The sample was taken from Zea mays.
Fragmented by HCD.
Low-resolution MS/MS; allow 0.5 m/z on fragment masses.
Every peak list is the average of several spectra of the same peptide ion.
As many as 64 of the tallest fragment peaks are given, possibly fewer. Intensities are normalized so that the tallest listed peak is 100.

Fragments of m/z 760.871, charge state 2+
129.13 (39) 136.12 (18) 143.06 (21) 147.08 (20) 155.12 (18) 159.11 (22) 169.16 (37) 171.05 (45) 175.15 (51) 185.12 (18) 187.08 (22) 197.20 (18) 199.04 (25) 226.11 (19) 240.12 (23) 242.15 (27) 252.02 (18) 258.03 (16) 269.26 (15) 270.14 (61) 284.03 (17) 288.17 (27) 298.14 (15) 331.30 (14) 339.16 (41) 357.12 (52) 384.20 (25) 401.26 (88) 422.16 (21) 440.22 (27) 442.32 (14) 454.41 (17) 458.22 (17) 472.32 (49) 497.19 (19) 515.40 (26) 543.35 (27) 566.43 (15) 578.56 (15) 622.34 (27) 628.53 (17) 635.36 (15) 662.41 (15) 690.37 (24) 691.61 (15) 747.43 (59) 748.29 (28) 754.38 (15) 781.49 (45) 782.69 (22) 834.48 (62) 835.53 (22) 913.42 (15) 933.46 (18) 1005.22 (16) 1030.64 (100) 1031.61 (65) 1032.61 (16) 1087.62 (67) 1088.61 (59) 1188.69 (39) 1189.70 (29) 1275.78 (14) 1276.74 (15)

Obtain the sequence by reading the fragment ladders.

The 2+ precursor at m/z 760.871 corresponds to a neutral mass of 1519.727 Da.

Beginning at water plus a proton (19.018), read the y ions from the C-terminus:
y1 175.15: +156.13 = R
y3 401.26: +226.11 = a gap that fits E + P, or L/I + L/I (order open)
y4 472.32: +71.06 = A
y5 543.35: +71.03 = A
y6 690.37: +147.02 = F
y7 747.43: +57.06 = G
y8 834.48: +87.05 = S
y9 933.46: +98.98 = V
y10 1030.64: +97.18 = P
y11 1087.62: +56.98 = G
y12 1188.69: +101.07 = T
y13 1275.78: +87.09 = S
Going from the last y ion to the whole peptide (MH+): 244.95 = a gap that fits M + N (order open)

So far the sequence reads <gap 244.95>STGPVSGFAA<gap 226.11>R, with masses in place of the unread parts.

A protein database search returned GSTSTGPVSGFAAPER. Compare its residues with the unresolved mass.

Gap 244.95 -> GST (245.101)
Gap 226.11 -> PE (226.095)
The whole peptide comes to 1519.727 Da, against 1519.727 measured.

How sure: high
Peaks accounted for:
175.15 → y1
384.20 → y3-NH3
401.26 → y3
472.32 → y4
543.35 → y5
690.37 → y6
747.43 → y7
748.29 → y7 M+1
834.48 → y8
835.53 → y8 M+1
933.46 → y9
1030.64 → y10
1031.61 → y10 M+1
1087.62 → y11
1188.69 → y12
1189.70 → y12 M+1
1275.78 → y13